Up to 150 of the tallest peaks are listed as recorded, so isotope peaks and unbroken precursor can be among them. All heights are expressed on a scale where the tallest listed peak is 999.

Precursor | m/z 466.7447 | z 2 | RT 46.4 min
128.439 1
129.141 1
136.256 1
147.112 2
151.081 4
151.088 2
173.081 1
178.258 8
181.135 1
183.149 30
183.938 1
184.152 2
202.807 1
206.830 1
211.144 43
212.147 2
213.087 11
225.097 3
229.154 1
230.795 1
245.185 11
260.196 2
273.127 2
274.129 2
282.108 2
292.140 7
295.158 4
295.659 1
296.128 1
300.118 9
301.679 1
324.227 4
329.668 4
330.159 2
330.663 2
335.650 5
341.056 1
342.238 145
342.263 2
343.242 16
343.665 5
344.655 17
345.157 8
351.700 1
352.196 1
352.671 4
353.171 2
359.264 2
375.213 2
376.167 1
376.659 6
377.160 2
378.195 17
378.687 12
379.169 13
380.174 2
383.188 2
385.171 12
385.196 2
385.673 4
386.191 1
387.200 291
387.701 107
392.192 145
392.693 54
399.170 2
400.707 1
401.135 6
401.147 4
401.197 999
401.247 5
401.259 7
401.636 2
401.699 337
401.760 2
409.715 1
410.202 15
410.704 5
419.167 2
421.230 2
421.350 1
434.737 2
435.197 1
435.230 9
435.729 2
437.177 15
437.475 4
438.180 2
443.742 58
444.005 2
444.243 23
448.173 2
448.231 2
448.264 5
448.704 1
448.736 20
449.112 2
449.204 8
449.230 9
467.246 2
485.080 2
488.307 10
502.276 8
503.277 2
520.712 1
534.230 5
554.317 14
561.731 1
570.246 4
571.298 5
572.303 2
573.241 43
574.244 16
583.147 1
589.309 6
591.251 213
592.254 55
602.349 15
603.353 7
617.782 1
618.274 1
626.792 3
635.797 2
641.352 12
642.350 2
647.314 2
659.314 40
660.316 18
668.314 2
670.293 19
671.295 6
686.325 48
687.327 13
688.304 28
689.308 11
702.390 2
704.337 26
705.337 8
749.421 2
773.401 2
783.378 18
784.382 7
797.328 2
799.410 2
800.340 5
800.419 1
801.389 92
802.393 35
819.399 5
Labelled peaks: 245.185: y2 +LL, 342.238: y3 +P, 554.317: y5 +PD, 641.352: y6 +S, 292.140: b3 +GPH, 379.169: b4 +S, 591.251: b6 +PD, 296.128: b6++, 688.304: b7 +P, 344.655: b7++, 801.389: b8 +L, 401.197: b8++, 324.227: y3-H2O, 274.129: b3-H2O, 573.241: b6-H2O, 670.293: b7-H2O, 335.650: b7-H2O++, 783.378: b8-H2O, 392.192: b8-H2O++, 183.149: internal-PL-CO, 211.144: internal-PL, 213.087: internal-PD, 225.097: internal-HS, 282.108: internal-SPD-H2O, 300.118: internal-SPD, 437.177: internal-HSPD, 534.230: internal-PHSPD, 184.152: internal-PL-CO iso1, 212.147: internal-PL iso1, 343.242: y3 iso1, 345.157: b7++ iso1, 380.174: b4 iso1, 392.693: b8-H2O++ iso1, 438.180: internal-HSPD iso1, 574.244: b6-H2O iso1, 592.254: b6 iso1, 642.350: y6 iso1, 671.295: b7-H2O iso1, 689.308: b7 iso1, 784.382: b8-H2O iso1, 802.393: b8 iso1
Match: GPHSPDPLL
Conf.: very high, 99%
Monoisotopic mass: 931.4763 Da
Intensity explained: 62%
Backbone bonds with an ion: 5 of 8
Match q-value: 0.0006
Taxon: Homo sapiens
Stretches of unproven order: G1-H3, P5-D6

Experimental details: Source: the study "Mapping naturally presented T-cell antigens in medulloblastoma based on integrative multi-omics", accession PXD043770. Origin (species): Homo sapiens. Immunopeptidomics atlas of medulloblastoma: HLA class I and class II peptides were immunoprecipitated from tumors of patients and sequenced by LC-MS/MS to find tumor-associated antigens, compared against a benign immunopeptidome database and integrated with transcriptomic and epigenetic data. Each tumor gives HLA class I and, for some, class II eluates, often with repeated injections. Sample details: material: brain tumor tissue; clinical group: medulloblastoma; extract: HLA class I immunoprecipitation (W6/32). No protease was used to prepare these peptides. Precursors were fragmented using CID; instrument: Orbitrap Fusion Lumos.